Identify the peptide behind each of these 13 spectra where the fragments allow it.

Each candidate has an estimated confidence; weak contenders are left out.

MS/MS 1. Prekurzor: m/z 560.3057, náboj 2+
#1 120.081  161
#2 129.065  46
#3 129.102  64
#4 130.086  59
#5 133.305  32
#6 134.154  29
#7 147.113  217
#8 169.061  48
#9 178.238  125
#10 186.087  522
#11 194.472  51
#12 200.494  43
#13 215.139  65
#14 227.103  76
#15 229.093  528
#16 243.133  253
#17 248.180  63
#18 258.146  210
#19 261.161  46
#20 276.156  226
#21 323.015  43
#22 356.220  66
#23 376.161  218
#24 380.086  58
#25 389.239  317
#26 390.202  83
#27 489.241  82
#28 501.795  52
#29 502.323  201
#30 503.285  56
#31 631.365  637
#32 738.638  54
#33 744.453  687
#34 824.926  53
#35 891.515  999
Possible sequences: {"[Carbamyl]-GQFLEIIEK": "90%"}
Mods: carbamylation on the N-terminus
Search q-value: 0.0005
Species: Trichoplusia ni
Fragment annotation: 891.515 (y7), 744.453 (y6), 631.365 (y5), 229.093 (b2), 389.239 (y3), 243.133 (internal LE), 276.156 (y2), 376.161 (b3), 147.113 (y1), 258.146 (y2-18), 502.323 (y4), 120.081 (F immonium), 390.202 (internal FLE), 489.241 (b4), 356.220 (internal LEI), 215.139 (internal LE-28), 129.102 (y1-18), 130.086 (y1-17), 503.285 (internal FLEI), 261.161 (internal FL)

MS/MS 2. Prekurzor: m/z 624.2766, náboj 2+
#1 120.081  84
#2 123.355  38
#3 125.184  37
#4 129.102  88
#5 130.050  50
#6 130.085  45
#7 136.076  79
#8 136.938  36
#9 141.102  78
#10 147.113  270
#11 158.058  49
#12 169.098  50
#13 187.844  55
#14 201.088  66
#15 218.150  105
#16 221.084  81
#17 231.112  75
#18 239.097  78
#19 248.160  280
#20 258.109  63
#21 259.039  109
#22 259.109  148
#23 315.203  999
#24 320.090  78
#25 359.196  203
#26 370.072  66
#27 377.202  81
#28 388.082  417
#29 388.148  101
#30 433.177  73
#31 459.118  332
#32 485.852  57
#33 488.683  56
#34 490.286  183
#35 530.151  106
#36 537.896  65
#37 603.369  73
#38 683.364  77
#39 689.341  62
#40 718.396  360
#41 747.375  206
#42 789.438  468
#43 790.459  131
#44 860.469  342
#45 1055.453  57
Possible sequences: {"C[Pyro-carbamidomethyl]DEAADLLETK": "75%"}
Fragment annotation: 789.438 (y7), 388.082 (b3), 718.396 (y6), 860.469 (y8), 459.118 (b4), 248.160 (y2), 147.113 (y1), 359.196 (y3-18), 490.286 (y4), 259.039 (b2), 530.151 (b5), 129.102 (y1-18), 377.202 (y3), 603.369 (y5), 370.072 (b3-18), 201.088 (internal EA), 258.109 (internal AAD), 130.085 (y1-17)

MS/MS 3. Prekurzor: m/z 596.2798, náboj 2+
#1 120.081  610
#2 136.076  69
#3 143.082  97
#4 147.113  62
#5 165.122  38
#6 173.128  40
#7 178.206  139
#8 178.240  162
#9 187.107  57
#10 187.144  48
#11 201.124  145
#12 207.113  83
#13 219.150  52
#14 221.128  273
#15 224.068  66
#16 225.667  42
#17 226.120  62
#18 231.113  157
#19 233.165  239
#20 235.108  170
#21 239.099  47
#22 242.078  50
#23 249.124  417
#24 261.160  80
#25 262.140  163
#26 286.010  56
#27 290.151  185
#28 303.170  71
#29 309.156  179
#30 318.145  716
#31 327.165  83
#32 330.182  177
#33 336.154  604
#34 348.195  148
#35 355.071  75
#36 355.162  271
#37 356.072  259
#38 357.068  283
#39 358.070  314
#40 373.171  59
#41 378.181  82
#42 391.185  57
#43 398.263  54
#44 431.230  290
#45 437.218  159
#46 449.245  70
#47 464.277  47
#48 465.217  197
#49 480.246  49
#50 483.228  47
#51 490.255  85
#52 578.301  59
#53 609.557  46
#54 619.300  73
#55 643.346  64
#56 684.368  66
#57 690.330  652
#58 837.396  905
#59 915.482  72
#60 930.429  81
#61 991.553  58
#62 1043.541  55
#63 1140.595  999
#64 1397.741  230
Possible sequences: {"GN[Ammonia-loss]SIFAEVEDK": "70%"}
Fragment annotation: 837.396 (y7), 690.330 (y6), 120.081 (F immonium), 355.162 (b4), 330.182 (internal SIF-18), 262.140 (y2), 348.195 (internal SIF), 490.255 (y4), 327.165 (a4), 930.429 (b9), 619.300 (y5), 224.068 (b3-18), 147.113 (y1), 373.171 (y3-18), 391.185 (y3), 242.078 (b3)

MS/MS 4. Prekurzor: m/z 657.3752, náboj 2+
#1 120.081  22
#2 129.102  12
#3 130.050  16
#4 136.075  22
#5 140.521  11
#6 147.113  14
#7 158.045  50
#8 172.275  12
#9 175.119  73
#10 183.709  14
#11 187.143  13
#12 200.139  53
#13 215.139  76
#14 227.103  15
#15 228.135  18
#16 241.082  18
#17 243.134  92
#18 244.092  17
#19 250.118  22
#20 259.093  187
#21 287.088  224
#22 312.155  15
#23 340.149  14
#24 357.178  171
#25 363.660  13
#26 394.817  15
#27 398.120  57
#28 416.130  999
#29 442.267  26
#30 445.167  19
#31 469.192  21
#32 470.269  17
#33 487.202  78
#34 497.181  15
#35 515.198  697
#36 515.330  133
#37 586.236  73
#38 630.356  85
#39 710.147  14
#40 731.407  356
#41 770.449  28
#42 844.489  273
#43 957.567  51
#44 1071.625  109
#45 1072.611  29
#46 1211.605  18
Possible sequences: {"LENLLTN[Deamidated]NLIR": "98%"}
Mods: deamidation on N7
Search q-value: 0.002
Fragment annotation: 731.407 (y6), 844.489 (y7), 357.178 (b3), 515.330 (y4), 1071.625 (y9), 243.134 (b2), 630.356 (y5), 215.139 (a2), 175.119 (y1), 957.567 (y8), 442.267 (internal NLLT), 340.149 (b3-17)

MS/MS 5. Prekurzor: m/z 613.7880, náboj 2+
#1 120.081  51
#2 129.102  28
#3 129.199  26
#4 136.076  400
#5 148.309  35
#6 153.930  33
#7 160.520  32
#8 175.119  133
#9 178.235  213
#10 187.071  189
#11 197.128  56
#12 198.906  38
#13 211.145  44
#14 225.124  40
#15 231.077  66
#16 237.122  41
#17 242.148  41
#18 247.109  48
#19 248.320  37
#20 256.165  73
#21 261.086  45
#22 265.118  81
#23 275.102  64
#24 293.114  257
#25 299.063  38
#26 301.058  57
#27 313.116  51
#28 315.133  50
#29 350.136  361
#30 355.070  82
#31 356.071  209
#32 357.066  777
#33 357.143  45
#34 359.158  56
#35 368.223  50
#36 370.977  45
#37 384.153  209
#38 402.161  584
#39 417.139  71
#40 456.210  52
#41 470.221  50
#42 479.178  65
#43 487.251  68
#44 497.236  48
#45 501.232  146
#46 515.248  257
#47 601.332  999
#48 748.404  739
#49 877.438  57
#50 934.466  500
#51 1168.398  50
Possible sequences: {"[Formyl]-TYGEFPETVR": "90%"}
Mods: formylation on the N-terminus
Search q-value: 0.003
Species: Spodoptera frugiperda
Fragment annotation: 601.332 (y5), 748.404 (y6), 934.466 (y8), 136.076 (Y immonium), 350.136 (b3), 293.114 (b2), 187.071 (internal GE), 175.119 (y1), 265.118 (a2), 487.251 (y4-17), 479.178 (b4), 275.102 (b2-18), 877.438 (y7), 120.081 (F immonium)

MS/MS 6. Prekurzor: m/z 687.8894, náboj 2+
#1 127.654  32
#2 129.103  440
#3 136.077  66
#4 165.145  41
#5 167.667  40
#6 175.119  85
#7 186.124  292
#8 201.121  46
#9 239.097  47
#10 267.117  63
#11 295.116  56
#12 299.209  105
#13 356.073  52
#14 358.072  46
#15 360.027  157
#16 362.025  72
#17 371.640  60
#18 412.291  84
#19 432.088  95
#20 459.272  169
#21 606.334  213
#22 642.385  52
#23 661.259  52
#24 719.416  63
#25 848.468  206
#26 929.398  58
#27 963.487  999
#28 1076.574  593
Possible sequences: {"IGKIDEIFGNLR": "99%"}
Mods: none
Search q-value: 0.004
Fragment annotation: 963.487 (y8), 1076.574 (y9), 186.124 (internal GK), 606.334 (y5), 848.468 (y7), 459.272 (y4), 299.209 (b3), 175.119 (y1), 412.291 (b4), 719.416 (y6)

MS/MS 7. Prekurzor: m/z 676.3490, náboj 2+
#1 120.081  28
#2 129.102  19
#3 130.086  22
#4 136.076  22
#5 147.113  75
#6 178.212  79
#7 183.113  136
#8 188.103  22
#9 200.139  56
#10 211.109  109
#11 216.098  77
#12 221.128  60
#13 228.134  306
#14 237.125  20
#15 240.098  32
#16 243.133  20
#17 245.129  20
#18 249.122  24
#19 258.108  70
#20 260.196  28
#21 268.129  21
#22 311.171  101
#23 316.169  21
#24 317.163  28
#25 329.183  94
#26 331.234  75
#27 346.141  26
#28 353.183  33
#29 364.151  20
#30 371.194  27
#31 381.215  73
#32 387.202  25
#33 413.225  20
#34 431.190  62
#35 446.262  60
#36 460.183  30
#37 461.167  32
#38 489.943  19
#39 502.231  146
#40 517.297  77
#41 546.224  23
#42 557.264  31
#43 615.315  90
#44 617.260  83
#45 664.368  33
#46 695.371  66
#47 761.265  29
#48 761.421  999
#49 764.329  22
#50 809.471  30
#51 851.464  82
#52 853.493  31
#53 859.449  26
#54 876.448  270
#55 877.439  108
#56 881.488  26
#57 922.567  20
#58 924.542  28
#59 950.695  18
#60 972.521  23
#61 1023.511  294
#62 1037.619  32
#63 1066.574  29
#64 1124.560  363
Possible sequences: {"LNTFDPFADAIK": "99%"}
Mods: none
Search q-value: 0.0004
Species: Spodoptera frugiperda
Fragment annotation: 761.421 (y7), 1124.560 (y10), 228.134 (b2), 1023.511 (y9), 876.448 (y8), 502.231 (internal PFADA), 211.109 (b2-17), 311.171 (b3-18), 329.183 (b3), 615.315 (internal PFADAI), 517.297 (y5), 216.098 (internal NT), 147.113 (y1), 331.234 (y3), 381.215 (y7(2+)), 258.108 (internal ADA), 431.190 (internal DPFA), 221.128 (internal TF-28), 446.262 (y4), 200.139 (a2), 664.368 (y6), 260.196 (y2), 120.081 (F immonium), 371.194 (internal ADAI), 346.141 (internal TFD-18), 249.122 (internal TF), 188.103 (internal NT-28), 130.086 (y1-17), 316.169 (internal PFA), 245.129 (internal PF), 364.151 (internal TFD), 129.102 (y1-18)

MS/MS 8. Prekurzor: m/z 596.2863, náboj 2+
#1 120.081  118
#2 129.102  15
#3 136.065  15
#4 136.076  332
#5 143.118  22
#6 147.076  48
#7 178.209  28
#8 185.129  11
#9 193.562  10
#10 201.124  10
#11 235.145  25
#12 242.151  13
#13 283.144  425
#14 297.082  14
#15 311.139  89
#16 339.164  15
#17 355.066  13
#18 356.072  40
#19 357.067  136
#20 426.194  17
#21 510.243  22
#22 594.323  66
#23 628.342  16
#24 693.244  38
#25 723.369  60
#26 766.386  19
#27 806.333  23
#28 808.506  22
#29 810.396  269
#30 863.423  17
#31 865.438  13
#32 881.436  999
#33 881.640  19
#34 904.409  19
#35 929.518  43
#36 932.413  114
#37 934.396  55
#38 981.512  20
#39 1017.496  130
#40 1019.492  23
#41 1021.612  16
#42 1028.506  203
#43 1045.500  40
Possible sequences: not identified

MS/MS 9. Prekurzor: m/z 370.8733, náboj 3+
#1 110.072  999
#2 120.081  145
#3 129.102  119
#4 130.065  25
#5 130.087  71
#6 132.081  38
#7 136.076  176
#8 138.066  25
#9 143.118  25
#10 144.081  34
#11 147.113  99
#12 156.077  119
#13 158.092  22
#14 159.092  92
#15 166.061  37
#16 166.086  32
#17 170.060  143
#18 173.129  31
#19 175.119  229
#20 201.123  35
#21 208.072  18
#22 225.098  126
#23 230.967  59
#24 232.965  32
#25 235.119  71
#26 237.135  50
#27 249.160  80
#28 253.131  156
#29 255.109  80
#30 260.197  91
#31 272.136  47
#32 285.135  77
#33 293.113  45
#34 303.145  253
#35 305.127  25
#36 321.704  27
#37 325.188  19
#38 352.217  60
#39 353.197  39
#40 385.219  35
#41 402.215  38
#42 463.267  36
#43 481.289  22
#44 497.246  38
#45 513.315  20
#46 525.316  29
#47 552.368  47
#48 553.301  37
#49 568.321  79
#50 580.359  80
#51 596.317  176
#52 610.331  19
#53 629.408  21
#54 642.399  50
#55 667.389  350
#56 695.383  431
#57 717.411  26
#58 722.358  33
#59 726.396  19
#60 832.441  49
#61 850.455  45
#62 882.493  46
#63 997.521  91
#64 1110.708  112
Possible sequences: {"IDRPAGVVHF": "98%"}
Mods: none
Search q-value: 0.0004
Fragment annotation: 110.072 (H immonium), 303.145 (y2), 120.081 (F immonium), 997.521 (y9), 285.135 (y2-18), 882.493 (y8), 402.215 (y3), 385.219 (b3), 201.123 (a2), 166.086 (y1), 726.396 (y7), 325.188 (internal PAGV), 610.331 (b6)

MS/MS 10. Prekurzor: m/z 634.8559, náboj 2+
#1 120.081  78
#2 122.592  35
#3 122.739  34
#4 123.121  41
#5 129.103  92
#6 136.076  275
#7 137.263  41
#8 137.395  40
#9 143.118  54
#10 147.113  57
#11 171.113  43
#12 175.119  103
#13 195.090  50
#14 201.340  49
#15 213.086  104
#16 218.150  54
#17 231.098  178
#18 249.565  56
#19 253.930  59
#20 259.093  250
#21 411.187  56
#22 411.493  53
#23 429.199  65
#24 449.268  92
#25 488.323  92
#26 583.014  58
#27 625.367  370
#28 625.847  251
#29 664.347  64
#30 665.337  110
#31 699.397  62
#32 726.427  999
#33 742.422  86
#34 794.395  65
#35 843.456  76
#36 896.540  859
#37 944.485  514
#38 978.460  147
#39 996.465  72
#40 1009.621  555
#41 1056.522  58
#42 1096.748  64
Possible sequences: {"EELGITHSLIR at M+1": "99%"}
Mods: none
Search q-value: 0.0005
Species: Trichoplusia ni
Fragment annotation: 726.427 (y6), 896.540 (y8), 1009.621 (y9), 625.847 (precursor-17(2+)), 259.093 (b2), 231.098 (a2), 175.119 (y1), 488.323 (y4), 429.199 (b4), 411.187 (b4-18), 143.118 (internal LG-28), 171.113 (internal LG)

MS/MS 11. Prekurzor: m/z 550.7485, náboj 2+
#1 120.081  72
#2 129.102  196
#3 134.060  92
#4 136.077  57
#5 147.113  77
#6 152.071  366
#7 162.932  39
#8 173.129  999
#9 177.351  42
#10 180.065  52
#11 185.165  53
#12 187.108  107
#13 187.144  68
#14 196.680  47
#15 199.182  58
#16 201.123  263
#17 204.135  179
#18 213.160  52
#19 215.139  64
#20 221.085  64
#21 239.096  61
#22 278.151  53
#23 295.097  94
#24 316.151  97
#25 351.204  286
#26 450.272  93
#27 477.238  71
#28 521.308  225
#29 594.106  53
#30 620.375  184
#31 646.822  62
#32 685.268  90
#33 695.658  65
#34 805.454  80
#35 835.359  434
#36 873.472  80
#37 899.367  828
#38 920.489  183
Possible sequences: {"TVDVEMM[Oxidation]MK at M+1": "50%", "TVDVEM[Oxidation]MMK at M+1": "40%", "TVDVEMMM[Oxidation]K at M+1": "5%"}
The doubt is over which residue is modified.
Species: Trichoplusia ni
Fragment annotation (best match): 173.129 (a2), 899.367 (y7), 201.123 (b2), 129.102 (y1-18), 316.151 (b3), 685.268 (y5), 147.113 (y1), 278.151 (y2)

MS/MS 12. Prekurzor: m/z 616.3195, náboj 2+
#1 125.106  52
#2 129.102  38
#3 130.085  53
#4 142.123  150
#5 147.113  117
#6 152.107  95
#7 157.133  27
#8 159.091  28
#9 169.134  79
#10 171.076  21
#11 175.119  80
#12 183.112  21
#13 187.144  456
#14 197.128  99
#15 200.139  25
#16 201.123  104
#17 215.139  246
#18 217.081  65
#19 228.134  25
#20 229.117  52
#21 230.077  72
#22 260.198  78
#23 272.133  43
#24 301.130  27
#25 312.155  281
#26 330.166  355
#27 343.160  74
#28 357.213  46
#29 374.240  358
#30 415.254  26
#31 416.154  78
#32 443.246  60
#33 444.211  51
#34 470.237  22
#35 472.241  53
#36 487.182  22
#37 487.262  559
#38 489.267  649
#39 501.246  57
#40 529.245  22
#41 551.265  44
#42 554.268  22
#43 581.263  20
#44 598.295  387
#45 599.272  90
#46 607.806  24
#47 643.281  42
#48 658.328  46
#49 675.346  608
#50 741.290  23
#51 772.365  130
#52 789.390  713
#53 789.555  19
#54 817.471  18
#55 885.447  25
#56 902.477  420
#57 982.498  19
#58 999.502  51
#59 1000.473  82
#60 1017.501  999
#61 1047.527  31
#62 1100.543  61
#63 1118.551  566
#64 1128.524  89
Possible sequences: {"LTDLNWN[Deamidated]NIK": "98%"}
Mods: deamidation on N7
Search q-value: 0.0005
Fragment annotation: 1017.501 (y8), 789.390 (y6), 489.267 (y4), 675.346 (y5), 1118.551 (y9), 187.144 (a2), 902.477 (y7), 374.240 (y3), 330.166 (b3), 312.155 (b3-18), 215.139 (b2), 772.365 (y6-17), 147.113 (y1), 201.123 (internal DL-28), 197.128 (b2-18), 1000.473 (y8-17), 416.154 (internal NWN[Deamidated]), 260.198 (y2), 343.160 (internal DLN), 230.077 (internal N[Deamidated]N), 217.081 (internal TD), 1100.543 (y9-18), 443.246 (b4), 130.085 (y1-17), 472.241 (y4-17), 229.117 (internal DL), 444.211 (internal TDLN), 357.213 (y3-17), 551.265 (y9-17(2+)), 129.102 (y1-18), 159.091 (W immonium), 301.130 (internal NW), 415.254 (a4), 885.447 (y7-17), 228.134 (internal LN), 200.139 (internal LN-28), 607.806 (precursor-17(2+))

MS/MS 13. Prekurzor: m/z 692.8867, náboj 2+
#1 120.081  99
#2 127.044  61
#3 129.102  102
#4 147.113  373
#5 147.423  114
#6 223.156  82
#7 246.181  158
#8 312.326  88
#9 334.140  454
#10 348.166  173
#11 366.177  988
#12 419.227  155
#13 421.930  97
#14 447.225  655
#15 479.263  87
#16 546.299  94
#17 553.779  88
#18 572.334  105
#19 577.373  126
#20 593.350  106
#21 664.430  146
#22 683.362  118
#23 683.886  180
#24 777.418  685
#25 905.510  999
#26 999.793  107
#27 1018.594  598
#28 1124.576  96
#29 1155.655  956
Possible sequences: {"EVHIKPEQYIK at M+1": "99%"}
Mods: none
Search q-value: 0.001
Fragment annotation: 905.510 (y7), 366.177 (b3), 1155.655 (y9), 777.418 (y6), 1018.594 (y8), 147.113 (y1), 348.166 (b3-18), 129.102 (y1-18), 1124.576 (b9), 479.263 (b4)

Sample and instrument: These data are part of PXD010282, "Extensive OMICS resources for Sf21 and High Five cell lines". Species in the dataset: Spodoptera frugiperda and Trichoplusia ni. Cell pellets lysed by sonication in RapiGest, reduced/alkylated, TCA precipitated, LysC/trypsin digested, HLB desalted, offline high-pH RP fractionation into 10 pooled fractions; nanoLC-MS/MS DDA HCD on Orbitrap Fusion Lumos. Digestion enzyme: trypsin. Processing: isotope clusters collapsed and converted to charge 1; other peaks left as measured.